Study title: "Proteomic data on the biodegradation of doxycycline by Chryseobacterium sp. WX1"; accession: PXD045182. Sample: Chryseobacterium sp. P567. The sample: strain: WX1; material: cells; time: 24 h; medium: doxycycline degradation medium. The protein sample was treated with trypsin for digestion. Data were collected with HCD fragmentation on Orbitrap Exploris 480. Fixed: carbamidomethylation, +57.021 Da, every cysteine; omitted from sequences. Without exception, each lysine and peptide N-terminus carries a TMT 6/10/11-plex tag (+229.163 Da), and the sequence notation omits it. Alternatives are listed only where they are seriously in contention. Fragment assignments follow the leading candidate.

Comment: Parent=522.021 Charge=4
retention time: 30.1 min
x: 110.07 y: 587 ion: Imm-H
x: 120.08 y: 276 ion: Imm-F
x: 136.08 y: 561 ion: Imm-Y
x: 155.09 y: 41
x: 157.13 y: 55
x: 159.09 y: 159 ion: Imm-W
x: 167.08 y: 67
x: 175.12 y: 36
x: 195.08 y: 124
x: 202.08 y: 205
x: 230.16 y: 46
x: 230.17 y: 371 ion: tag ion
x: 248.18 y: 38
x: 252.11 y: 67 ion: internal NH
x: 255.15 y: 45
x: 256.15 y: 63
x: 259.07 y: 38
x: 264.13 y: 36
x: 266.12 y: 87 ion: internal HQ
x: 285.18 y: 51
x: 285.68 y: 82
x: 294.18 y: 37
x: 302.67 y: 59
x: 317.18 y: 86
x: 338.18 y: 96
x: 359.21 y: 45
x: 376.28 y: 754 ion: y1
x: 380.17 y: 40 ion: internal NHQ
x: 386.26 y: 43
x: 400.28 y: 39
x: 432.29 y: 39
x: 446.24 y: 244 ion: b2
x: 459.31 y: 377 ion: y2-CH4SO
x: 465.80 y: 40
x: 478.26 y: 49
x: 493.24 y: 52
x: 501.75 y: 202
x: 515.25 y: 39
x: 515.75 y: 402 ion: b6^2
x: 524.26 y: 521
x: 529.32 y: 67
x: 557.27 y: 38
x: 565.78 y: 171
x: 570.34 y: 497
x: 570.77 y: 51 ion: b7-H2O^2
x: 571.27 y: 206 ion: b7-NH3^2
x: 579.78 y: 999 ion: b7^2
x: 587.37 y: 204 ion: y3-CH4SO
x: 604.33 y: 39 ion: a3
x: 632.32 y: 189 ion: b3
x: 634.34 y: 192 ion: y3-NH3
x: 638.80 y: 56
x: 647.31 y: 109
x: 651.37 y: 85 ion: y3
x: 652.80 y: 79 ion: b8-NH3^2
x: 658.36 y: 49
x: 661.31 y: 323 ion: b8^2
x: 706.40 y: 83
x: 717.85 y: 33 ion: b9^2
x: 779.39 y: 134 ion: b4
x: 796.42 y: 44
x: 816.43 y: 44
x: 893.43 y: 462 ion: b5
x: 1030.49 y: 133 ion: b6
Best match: SEWFNHQYIQM(+15.99)K [confident]
Monoisotopic mass: 2084.0555 Da; Intensity explained: 67%; Backbone bonds with an ion: 9 of 11; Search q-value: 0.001; Measured neutral mass: 2084.055 Da; Residues the ladder does not order: S1-E2, Q10-M11